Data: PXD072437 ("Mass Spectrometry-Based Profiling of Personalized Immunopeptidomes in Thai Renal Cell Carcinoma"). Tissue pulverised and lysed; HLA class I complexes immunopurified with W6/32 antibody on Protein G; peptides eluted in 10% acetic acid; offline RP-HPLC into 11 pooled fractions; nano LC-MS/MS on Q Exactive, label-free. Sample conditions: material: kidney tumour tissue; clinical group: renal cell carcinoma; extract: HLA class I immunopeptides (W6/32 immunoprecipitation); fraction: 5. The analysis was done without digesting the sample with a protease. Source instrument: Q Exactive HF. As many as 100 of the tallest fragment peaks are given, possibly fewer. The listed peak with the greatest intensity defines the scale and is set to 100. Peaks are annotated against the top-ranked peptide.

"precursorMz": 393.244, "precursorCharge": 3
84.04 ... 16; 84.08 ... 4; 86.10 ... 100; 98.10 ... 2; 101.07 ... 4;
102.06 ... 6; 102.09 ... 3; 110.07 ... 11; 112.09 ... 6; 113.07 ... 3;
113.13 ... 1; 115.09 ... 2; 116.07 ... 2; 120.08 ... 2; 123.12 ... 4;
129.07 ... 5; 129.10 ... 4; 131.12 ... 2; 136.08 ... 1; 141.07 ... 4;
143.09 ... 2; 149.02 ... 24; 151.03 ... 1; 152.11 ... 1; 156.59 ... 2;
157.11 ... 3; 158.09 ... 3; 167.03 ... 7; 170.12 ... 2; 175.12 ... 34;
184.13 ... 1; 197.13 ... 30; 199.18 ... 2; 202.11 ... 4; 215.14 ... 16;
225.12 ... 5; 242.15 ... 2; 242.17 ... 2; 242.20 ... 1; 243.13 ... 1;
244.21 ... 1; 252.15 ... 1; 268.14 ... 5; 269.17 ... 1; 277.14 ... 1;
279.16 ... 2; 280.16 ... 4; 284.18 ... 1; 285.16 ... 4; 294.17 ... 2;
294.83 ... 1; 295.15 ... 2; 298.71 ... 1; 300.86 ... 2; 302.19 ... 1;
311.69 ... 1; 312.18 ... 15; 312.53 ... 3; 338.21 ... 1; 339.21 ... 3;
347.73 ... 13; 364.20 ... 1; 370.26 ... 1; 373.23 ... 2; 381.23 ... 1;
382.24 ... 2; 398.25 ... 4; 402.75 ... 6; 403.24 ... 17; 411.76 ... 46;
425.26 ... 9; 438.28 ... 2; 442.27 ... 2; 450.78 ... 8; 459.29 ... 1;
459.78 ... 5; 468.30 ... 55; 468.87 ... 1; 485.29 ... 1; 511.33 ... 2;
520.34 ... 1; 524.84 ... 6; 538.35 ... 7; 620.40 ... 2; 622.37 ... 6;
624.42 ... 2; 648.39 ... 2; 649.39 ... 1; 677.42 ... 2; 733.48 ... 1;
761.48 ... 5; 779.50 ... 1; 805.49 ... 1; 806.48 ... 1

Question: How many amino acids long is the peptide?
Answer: 9 amino acid residues.

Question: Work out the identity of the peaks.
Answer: y(1) +R at 175.12; y(2) +H at 312.18; y(2)++ at 156.59; y(3) +L at 425.26; y(4) +L at 538.35; y(5)++ +R at 347.73; y(6)++ +Q at 411.76; y(7)++ +L at 468.30; y(7)+++ at 312.53; y(8)++ +L at 524.84; b(2) +EL at 243.13; y(1)-H2O at 157.11; y(1)-NH3 at 158.09; y(2)-H2O at 294.17; y(2)-NH3 at 295.15; y(4)-H2O at 520.34; y(5)-NH3 at 677.42; y(5)-NH3++ at 339.21; y(6)-NH3++ at 403.24; y(7)-NH3++ at 459.78; b(2)-H2O at 225.12; b(3)-H2O at 338.21; b(5)-H2O at 622.37; b(5)-H2O++ at 311.69; a(1) at 102.06; a(2) at 215.14; internal LQ at 242.15; internal QR at 285.16; internal LQR at 398.25; internal LLQR at 511.33; imm(E-H2O) at 84.04; imm(L/I) at 86.10; imm(Q) at 101.07; imm(H) at 110.07; imm(R-NH3) at 112.09

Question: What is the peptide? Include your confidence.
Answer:
1. ELLQRLLHR (confidence 0.99)